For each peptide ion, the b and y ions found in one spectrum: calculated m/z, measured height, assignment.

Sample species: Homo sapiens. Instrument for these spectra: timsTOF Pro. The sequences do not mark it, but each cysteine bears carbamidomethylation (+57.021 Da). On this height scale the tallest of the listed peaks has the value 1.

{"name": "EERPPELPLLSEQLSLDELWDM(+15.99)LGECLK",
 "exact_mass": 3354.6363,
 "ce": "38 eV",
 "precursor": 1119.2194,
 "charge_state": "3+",
 "mz": [587.827,759.894,916.494,851.426,816.436,1038.528,719.376,549.270,948.479,1468.715,981.438,1167.517,1174.647,1375.683],
 "intensity": [1.00,0.90,0.80,0.80,0.69,0.54,0.50,0.42,0.34,0.31,0.30,0.29,0.25,0.15],
 "annotation": ["b(10)(2+)","b(13)(2+)","b(16)(2+)","b(7)","b(14)(2+)","b(18)(2+)","y(6)","y(4)","b(8)","b(25)(2+)","y(8)","y(9)","b(10)","b(23)(2+)"]}

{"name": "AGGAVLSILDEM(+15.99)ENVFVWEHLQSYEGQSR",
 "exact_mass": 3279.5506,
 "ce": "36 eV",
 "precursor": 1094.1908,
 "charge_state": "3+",
 "mz": [1026.547,257.124,760.350,469.277,1406.648,669.393,556.309,1173.582,1306.590,447.231,576.274,782.477],
 "intensity": [1.00,0.92,0.86,0.80,0.77,0.73,0.67,0.60,0.55,0.54,0.45,0.42],
 "annotation": ["b(11)","b(4)","y(12)(2+)","b(6)","y(23)(2+)","b(8)","b(7)","b(12)","y(21)(2+)","y(4)","y(5)","b(9)"]}

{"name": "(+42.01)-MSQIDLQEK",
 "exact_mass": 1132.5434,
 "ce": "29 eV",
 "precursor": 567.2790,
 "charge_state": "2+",
 "mz": [389.149,632.325,502.233,617.260,517.298,987.445,745.409],
 "intensity": [1.00,0.67,0.63,0.57,0.47,0.46,0.29],
 "annotation": ["b(3)","y(5)","b(4)","b(5)","y(4)","b(8)","y(6)"]}

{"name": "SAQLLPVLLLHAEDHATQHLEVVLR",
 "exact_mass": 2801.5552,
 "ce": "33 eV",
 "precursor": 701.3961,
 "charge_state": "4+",
 "mz": [433.266,400.219,877.950,486.340,773.902,934.492,615.382,651.867,547.819,497.296,1546.797,865.525,583.338,991.034,1047.576,993.584,728.466,1094.597,287.135,513.303,1094.632,1165.669,809.421,1145.637],
 "intensity": [1.00,0.89,0.77,0.68,0.62,0.61,0.61,0.61,0.51,0.50,0.50,0.44,0.40,0.40,0.34,0.33,0.33,0.32,0.31,0.29,0.24,0.22,0.11,0.11],
 "annotation": ["y(7)(2+)","b(4)","y(15)(2+)","y(4)","y(13)(2+)","y(16)(2+)","y(5)","y(11)(2+)","y(9)(2+)","y(8)(2+)","y(13)","y(7)","y(10)(2+)","y(17)(2+)","y(18)(2+)","y(8)","y(6)","b(20)(2+)","b(3)","b(5)","y(9)","y(10)","y(14)(2+)","y(20)(2+)"]}

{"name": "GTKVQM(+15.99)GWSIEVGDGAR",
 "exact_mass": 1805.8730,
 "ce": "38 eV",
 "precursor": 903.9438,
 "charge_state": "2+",
 "mz": [904.435,661.334,718.355,703.337,1089.532,903.453,475.226],
 "intensity": [1.00,0.59,0.52,0.50,0.47,0.37,0.35],
 "annotation": ["b(8)","b(6)","b(7)","y(7)","y(10)","y(9)","y(5)"]}

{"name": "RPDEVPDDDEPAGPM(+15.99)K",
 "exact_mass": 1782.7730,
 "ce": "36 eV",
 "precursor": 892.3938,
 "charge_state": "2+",
 "mz": [597.299,1168.475,694.352,616.312,860.382,448.222,975.409],
 "intensity": [1.00,0.98,0.90,0.76,0.73,0.67,0.48],
 "annotation": ["b(5)","b(10)","b(6)","y(6)","y(8)","y(4)","y(9)"]}

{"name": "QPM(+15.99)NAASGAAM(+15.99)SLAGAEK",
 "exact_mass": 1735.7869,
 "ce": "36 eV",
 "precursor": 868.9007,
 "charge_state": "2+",
 "mz": [1108.530,893.440,404.214,964.477,475.251,675.367,822.403,588.335,629.271,1333.588,1250.604,1021.498,1511.683,1179.567],
 "intensity": [1.00,0.45,0.36,0.36,0.34,0.29,0.28,0.25,0.22,0.18,0.14,0.11,0.08,0.04],
 "annotation": ["y(12)","y(9)","y(4)","y(10)","y(5)","y(7)","y(8)","y(6)","b(6)","b(14)","y(14)","y(11)","y(16)","y(13)"]}

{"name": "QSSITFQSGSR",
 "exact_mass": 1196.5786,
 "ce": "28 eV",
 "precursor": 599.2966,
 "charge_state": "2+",
 "mz": [782.379,406.204,681.331,517.262,534.263,319.172,895.463,664.330,982.495,1069.527],
 "intensity": [1.00,0.99,0.77,0.76,0.69,0.58,0.35,0.31,0.28,0.06],
 "annotation": ["y(7)","y(4)","y(6)","b(5)","y(5)","y(3)","y(8)","b(6)","y(9)","y(10)"]}